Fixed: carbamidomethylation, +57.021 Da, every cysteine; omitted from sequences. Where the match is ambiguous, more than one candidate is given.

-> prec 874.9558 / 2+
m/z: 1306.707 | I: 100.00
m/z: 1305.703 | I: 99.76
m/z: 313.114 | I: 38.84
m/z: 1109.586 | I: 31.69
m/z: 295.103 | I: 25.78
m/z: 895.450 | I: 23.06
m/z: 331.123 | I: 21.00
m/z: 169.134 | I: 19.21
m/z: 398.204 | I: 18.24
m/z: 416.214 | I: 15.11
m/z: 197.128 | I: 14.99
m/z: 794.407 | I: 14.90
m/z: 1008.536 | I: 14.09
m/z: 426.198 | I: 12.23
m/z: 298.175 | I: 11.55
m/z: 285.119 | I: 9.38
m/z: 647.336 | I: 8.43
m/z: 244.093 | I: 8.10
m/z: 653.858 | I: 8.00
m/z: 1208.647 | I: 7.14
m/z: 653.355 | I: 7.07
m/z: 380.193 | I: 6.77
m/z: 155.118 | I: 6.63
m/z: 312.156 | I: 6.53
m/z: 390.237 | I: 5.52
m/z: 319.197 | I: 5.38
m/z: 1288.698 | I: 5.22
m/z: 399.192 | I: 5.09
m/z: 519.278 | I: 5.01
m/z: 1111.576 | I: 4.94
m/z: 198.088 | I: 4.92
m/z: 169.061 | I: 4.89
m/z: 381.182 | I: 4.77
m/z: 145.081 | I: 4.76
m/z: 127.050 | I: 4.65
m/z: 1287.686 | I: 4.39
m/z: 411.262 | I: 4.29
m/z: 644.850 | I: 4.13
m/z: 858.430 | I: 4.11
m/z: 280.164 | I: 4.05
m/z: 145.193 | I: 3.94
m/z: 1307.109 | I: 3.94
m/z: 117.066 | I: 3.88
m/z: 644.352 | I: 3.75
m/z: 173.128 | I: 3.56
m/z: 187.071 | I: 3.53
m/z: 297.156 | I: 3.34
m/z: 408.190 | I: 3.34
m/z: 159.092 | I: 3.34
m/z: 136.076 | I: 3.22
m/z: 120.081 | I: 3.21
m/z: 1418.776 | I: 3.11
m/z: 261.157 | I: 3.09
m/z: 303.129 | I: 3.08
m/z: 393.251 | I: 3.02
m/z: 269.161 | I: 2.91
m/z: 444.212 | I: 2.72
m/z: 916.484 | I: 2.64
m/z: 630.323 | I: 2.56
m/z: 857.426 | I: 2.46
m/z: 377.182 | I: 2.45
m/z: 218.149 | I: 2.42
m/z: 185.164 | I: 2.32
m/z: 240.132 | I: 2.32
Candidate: unknown
Observed mass: 1747.897 Da

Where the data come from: The sample material stems from Homo sapiens. Sample details: material: laser-microdissected kidney biopsy tissue (FFPE); clinical group: idiopathic nephrotic syndrome. Digestion: trypsin. For these measurements the instrument was Orbitrap Exploris 480 and fragmentation was done by HCD.